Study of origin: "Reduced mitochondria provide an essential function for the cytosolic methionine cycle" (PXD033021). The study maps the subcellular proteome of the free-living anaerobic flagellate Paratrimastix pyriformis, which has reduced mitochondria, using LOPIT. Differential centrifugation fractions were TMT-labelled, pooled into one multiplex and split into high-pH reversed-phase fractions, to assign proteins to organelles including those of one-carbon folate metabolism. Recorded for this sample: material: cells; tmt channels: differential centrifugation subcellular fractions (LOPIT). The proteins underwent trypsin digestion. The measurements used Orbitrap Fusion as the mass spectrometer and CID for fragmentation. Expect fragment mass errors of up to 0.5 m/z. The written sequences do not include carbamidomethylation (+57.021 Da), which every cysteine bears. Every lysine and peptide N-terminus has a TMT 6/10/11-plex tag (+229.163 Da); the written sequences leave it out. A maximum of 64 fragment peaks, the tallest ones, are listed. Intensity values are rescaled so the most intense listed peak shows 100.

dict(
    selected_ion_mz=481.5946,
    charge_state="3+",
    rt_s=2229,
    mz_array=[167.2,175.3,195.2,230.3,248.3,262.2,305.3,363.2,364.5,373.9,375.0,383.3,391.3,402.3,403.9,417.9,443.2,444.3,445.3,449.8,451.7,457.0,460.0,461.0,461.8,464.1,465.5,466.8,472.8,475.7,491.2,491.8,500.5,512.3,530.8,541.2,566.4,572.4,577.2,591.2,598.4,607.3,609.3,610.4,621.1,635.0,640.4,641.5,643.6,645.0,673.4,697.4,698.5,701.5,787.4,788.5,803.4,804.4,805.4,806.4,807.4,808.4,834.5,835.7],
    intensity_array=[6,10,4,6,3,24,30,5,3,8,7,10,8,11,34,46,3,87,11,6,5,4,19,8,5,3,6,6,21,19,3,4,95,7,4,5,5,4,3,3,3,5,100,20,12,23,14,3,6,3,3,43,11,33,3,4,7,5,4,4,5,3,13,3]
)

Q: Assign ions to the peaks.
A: 175.3 y1 | 305.3 y5^2 | 373.9 y6^2 | 383.3 y3 | 402.3 y7^2 | 417.9 b6^2 | 444.3 b2 | 445.3 b2 13C | 475.7 precursor-18^3 | 500.5 y9^2 | 512.3 y4 | 530.8 b8^2 | 566.4 b9^2 | 609.3 y5 | 610.4 y5 13C | 635.0 b10^2 | 640.4 b4 | 641.5 b4 13C | 697.4 b5 | 698.5 b5 13C | 803.4 y7 | 834.5 b6 | 835.7 b6 13C

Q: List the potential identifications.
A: VDPVGHPEAHR
Posterior probability: 0.99

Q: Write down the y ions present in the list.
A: y1, y3, y4, y5, y6, y7 and y9.

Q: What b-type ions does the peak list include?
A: b2, b4, b5, b6, b8, b9 and b10.